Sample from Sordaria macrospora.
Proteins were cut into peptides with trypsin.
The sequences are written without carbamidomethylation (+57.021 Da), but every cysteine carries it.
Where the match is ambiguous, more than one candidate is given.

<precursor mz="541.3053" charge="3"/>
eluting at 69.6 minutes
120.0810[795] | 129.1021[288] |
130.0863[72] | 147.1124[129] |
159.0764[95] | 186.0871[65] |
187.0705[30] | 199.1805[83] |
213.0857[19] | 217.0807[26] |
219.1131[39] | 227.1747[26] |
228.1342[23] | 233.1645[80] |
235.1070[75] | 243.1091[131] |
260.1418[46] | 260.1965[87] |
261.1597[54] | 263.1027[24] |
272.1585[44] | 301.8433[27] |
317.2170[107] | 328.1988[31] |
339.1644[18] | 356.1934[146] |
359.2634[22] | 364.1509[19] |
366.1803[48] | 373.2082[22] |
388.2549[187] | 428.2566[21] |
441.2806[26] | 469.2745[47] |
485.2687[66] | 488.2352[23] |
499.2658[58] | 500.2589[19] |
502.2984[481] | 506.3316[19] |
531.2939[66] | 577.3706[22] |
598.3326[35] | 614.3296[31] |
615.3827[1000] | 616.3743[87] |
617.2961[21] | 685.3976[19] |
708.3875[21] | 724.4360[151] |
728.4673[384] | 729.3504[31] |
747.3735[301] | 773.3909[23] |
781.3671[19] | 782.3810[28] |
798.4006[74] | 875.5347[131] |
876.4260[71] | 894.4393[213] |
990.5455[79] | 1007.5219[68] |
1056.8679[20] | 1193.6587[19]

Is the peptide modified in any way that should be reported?
No.

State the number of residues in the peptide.
Residue count: 15.

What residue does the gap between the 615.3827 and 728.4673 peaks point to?
Gap of 113.0846 observed, consistent with residue mass 113.0841 for leucine or isoleucine (L/I).

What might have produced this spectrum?
MKSALTDFLINAGIK
Confidence in the match: 99%

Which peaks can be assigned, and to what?
- 147.1124: y1
- 260.1965: y2
- 317.2170: y3
- 388.2549: y4
- 502.2984: y5
- 615.3827: y6
- 728.4673: y7
- 875.5347: y8
- 260.1418: b2
- 531.2939: b5
- 747.3735: b7
- 894.4393: b8
- 1007.5219: b9
- 129.1021: y1-H2O
- 130.0863: y1-NH3
- 485.2687: y5-NH3
- 614.3296: b6-H2O
- 876.4260: b8-H2O
- 159.0764: internal-SA
- 186.0871: internal-NA
- 199.1805: internal-LI-CO
- 217.0807: internal-TD
- 227.1747: internal-LI
- 228.1342: internal-IN
- 233.1645: internal-FL-CO
- 235.1070: internal-DF-CO
- 243.1091: internal-NAG
- 261.1597: internal-FL
- 263.1027: internal-DF
- 272.1585: internal-SAL
- 356.1934: internal-INAG
- 364.1509: internal-TDF
- 373.2082: internal-SALT
- 120.0810: imm(F)
Likely co-fragmented peptide: DAIKQGNAVFAFVLK, 3+, precursor 540.98. Ions: b2 187.0705, y3 359.2634, y4 506.3316, y5 577.3706, y6 724.4360, y11 1193.6587